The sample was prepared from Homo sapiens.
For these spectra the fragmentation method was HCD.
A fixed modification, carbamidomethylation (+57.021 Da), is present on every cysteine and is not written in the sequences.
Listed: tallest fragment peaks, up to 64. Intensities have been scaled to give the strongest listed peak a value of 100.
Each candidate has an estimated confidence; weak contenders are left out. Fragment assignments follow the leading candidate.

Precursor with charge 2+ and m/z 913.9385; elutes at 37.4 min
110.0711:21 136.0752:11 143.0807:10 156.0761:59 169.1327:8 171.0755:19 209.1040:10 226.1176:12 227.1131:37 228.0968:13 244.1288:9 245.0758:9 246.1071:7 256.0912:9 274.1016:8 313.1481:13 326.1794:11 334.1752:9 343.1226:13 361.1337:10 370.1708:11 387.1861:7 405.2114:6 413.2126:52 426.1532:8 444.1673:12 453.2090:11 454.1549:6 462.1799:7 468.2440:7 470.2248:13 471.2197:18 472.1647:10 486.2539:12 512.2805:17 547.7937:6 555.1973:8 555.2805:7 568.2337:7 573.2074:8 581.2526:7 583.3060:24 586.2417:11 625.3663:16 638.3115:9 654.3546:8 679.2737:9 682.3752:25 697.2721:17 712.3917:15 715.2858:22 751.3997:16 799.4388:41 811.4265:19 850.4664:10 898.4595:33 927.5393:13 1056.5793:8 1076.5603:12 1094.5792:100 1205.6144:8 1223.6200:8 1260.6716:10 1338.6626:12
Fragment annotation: 110.0711 -> imm(H) | 143.0807 -> b2 | 156.0761 -> y1 | 209.1040 -> y2-H2O | 226.1176 -> b3-H2O | 227.1131 -> y2 | 228.0968 -> int TSG-H2O | 244.1288 -> b3 | 245.0758 -> int DE | 246.1071 -> int TSG | 256.0912 -> int GTD-H2O | 274.1016 -> int GTD | 313.1481 -> b4-H2O | 326.1794 -> y3 | 361.1337 -> int SGTD | 370.1708 -> b5-H2O | 387.1861 -> int SGEL | 413.2126 -> y4 | 470.2248 -> int PVSGE | 471.2197 -> b6-H2O | 512.2805 -> y5 | 547.7937 -> y11^2 | 583.3060 -> int PVSGEL | 586.2417 -> b7-H2O | 625.3663 -> y6 | 715.2858 -> b8-H2O | 811.4265 -> y8 | 898.4595 -> y9 | 1076.5603 -> y11-H2O | 1094.5792 -> y11 | 1205.6144 -> y12-H2O | 1223.6200 -> y12
Sequence: AATSGTDEPVSGELVSVAH [99%]
Theoretical neutral mass: 1825.8694 Da; Backbone bonds with an ion: 12 of 18; Source protein: Protein PBDC1 (PBDC1, Q9BVG4)